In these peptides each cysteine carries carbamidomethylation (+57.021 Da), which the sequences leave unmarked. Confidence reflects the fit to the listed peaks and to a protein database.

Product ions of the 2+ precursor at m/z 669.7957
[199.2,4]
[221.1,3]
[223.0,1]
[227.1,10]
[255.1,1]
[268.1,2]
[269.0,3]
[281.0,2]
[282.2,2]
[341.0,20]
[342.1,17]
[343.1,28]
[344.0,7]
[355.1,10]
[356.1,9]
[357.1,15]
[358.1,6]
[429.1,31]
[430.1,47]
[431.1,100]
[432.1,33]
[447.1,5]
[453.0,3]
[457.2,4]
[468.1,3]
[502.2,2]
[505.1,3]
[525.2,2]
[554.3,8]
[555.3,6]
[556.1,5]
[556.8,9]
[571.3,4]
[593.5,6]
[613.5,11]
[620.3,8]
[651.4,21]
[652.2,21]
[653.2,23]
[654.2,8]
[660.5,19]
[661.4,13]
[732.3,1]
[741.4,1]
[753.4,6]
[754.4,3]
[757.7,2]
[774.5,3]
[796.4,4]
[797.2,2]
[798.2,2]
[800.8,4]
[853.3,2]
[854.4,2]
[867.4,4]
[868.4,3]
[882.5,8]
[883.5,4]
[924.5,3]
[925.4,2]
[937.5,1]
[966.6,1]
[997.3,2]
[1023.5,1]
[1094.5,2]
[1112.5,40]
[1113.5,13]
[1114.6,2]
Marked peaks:
199.2 → a2
227.1 → b2
429.1 → a4
457.2 → b4
556.8 → y9^2+
593.5 → y5
613.5 → y10^2+
753.4 → y6
754.4 → y6 iso1
882.5 → y7
883.5 → y7 iso1
997.3 → y8
1112.5 → y9
1113.5 → y9 iso1
Top candidate: LLN(+0.98)DECTESTR [secure, 99%]
Modified residues: deamidation on N3 | Bond coverage: 6 of 10 | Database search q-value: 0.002 | Taxon: Saccharomyces cerevisiae | Neutral mass: 1337.577 Da | Order taken from the database: T7-R11

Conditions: The sample was taken from Saccharomyces cerevisiae. Digestion enzyme: trypsin. The measurements were made on Orbitrap Fusion. Fragment masses are of low resolution, good to about 0.5 m/z.